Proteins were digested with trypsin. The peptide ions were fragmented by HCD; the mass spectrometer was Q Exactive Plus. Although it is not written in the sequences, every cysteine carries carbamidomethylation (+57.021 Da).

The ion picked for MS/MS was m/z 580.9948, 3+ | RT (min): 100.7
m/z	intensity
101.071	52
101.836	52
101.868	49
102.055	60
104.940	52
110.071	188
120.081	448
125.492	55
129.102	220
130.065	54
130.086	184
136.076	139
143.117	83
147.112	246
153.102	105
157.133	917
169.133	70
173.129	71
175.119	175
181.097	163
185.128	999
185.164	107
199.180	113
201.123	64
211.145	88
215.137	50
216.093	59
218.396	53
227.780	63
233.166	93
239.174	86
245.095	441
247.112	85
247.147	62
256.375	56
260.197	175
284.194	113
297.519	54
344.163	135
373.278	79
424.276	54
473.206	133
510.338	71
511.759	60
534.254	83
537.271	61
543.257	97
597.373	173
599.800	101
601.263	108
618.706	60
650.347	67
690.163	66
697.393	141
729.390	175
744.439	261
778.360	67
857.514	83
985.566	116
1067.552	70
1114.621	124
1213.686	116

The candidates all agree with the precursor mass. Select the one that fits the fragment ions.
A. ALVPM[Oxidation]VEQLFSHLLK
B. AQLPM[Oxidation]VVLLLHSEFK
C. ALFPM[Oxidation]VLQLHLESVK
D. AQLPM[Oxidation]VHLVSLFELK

A fits best. In terms of matched b and y ions, the counts are 13 for A, 1 for B, 2 for C and 2 for D.

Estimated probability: 0.99
Assigned peaks: 101.071 -> imm Q | 102.055 -> imm E | 110.071 -> imm H | 120.081 -> imm F | 129.102 -> y(1)-18 | 130.086 -> y(1)-17 | 147.112 -> y(1) | 157.133 -> a(2) | 185.128 -> b(2) | 245.095 -> int. PM[Oxidation] | 247.112 -> int. M[Oxidation]V | 260.197 -> y(2) | 284.194 -> b(3) | 344.163 -> int. VPM[Oxidation] | 373.278 -> y(3) | 473.206 -> int. PM[Oxidation]VE | 510.338 -> y(4) | 597.373 -> y(5) | 601.263 -> int. PM[Oxidation]VEQ | 697.393 -> y(12)-64^2 | 729.390 -> y(12)^2 | 744.439 -> y(6) | 857.514 -> y(7) | 985.566 -> y(8) | 1114.621 -> y(9) | 1213.686 -> y(10)